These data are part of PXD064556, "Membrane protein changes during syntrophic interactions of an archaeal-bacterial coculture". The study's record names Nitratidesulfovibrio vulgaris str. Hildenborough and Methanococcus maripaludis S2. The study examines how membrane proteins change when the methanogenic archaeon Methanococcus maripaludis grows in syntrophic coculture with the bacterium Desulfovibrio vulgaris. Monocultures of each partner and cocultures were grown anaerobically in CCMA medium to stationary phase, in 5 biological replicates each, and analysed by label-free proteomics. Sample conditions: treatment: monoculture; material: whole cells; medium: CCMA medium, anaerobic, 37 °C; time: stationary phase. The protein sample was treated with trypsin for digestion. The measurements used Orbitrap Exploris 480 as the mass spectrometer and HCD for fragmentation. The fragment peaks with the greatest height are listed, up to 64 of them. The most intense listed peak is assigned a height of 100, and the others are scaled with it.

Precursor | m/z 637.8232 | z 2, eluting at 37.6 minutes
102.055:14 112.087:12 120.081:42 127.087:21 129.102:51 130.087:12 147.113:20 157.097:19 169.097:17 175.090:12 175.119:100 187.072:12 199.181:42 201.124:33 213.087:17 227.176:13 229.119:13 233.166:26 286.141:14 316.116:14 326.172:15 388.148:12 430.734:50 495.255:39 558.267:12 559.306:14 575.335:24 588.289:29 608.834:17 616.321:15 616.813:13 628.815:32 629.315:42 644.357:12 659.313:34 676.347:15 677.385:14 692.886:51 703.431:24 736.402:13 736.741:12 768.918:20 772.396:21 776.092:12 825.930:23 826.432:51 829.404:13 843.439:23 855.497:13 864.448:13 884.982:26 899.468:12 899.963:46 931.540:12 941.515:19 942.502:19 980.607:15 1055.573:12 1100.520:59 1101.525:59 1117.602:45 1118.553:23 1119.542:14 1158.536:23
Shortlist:
* VGEEALTERDR, confident
PTMs: none
Molecular formula: C51H87N17O21
Precursor mass error: +4.4 ppm
Explained intensity: 45%
Bonds covered: 7 of 10
Cleavage: one end was not made by the enzyme
Peaks accounted for: y_1 (175.119) | y_5 (676.347) | y_7(2+) (430.734) | y_8(2+) (495.255) | y_9 (1118.553) | y_10(2+) (588.289) | b_2 (157.097) | b_3 (286.141) | b_8 (829.404) | b_10 (1100.520) | y_4-NH3 (558.267) | y_5-NH3 (659.313) | y_6-NH3 (772.396) | y_7-NH3 (843.439) | y_9-NH3 (1101.525) | y_10-NH3 (1158.536) | a_2 (129.102) | p-H2O(2+) (628.815) | p-NH3(2+) (629.315) | int(GE) (187.072) | int(GEE) (316.116) | imm(E) (102.055) | imm(R-NH3) (112.087)